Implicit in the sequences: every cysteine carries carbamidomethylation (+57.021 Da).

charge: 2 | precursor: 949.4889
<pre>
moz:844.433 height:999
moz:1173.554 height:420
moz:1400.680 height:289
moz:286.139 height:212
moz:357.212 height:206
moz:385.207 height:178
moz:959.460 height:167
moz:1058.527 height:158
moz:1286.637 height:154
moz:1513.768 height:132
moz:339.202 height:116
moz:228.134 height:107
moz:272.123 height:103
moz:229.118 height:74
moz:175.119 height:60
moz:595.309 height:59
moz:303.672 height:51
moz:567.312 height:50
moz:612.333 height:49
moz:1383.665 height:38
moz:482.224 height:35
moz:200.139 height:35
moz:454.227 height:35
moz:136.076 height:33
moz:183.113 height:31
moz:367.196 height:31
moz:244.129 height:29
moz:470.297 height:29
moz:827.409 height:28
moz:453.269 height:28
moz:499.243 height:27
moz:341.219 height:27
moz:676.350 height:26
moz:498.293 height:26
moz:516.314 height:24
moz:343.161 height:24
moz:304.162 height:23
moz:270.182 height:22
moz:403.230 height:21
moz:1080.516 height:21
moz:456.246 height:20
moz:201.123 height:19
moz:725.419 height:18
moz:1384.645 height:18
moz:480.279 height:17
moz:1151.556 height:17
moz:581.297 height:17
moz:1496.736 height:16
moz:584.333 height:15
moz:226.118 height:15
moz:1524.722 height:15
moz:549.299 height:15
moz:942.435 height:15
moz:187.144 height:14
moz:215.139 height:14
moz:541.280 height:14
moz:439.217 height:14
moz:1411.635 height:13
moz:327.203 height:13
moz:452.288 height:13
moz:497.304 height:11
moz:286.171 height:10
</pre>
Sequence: LDGVINIDVDPACLVER
Est. probability: 0.99
Molecular formula: C81H136N22O28S | Calculated mass: 1896.9615 Da | Error: +0.9 ppm | Bonds covered: 14 of 16 | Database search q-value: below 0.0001 | From protein: Adenylate kinase (adk, Q8DS33) | Residues: 108-124 | Protein's organism: Streptococcus mutans | Observed mass: 1896.963 Da | Stretches of unproven order: L1-D2, P11-A12
What each peak is:
175.119	y1
200.139	int(IN-CO)
201.123	a2
228.134	int(IN)
229.118	b2
270.182	int(GVI)
272.123	int(DGV)
286.139	b3
304.162	y2
327.203	int(VIN)
341.219	int(INI)
343.161	int(NID)
357.212	a4
367.196	b4-H2O
385.207	b4
403.230	y3
456.246	int(INID)
470.297	a5
480.279	b5-H2O
498.293	b5
516.314	y4
541.280	int(PACLV)
595.309	b6-NH3
612.333	b6
676.350	y5
725.419	b7
827.409	y7-NH3
844.433	y7
942.435	y8-NH3
959.460	y8
1058.527	y9
1173.554	y10
1286.637	y11
1383.665	y12-NH3
1400.680	y12
1496.736	y13-NH3
1513.768	y13

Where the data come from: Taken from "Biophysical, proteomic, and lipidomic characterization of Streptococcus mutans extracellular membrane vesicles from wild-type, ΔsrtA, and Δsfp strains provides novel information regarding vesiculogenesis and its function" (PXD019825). Taxonomy: Streptococcus mutans serotype C. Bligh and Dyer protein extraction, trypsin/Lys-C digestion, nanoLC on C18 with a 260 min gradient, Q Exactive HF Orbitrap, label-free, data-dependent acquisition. Sample conditions: material: cytoplasmic membrane; medium: Terleckyj defined medium; genotype: wild type. The protease used was trypsin. Instrument of acquisition: Q Exactive HF.